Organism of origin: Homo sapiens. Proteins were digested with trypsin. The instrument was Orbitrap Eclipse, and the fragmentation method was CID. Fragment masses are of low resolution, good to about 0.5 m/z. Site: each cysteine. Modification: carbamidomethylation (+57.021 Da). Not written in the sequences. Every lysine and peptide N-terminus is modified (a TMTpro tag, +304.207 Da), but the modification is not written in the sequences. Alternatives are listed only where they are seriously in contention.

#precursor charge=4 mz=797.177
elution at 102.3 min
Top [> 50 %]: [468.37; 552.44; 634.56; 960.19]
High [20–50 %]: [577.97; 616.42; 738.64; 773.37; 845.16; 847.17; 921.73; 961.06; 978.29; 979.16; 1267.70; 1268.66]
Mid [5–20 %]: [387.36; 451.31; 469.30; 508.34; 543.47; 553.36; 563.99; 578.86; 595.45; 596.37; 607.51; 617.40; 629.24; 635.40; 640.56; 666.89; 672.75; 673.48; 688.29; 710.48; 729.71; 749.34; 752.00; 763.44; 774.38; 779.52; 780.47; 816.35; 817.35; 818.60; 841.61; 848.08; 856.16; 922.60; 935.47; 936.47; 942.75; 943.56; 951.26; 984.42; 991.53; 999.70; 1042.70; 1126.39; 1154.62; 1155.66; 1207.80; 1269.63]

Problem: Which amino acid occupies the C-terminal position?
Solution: Residue: lysine (K).

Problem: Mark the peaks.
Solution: 451.31 (y1+); 508.34 (y2+); 595.45 (y3+); 710.48 (y4+); 935.47 (y6+); 468.37 (y6++); 552.44 (y8++); 616.42 (y9++); 672.75 (y10++); 738.64 (y11++); 960.19 (y15++); 779.52 (b4+); 991.53 (b6+); 1154.62 (b7+); 577.97 (b7++); 1267.70 (b8+); 634.56 (b8++); 856.16 (b12++); 921.73 (b13++); 978.29 (b14++); 1126.39 (b17++); 847.17 (b12-H2O++); 596.37 (y3+ iso1); 780.47 (b4+ iso1); 1268.66 (b8+ iso1)

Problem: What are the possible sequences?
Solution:
- LLTFPDYLPCSVMLQPAPQDSGK - 0.99

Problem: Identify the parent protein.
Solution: S-arrestin (SAG, P10523), residues 123 to 145.

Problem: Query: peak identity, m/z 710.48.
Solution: m/z 710.48 = y4+; the last 4 residues (DSGK), charge 1+.

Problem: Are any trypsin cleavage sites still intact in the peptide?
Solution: Zero.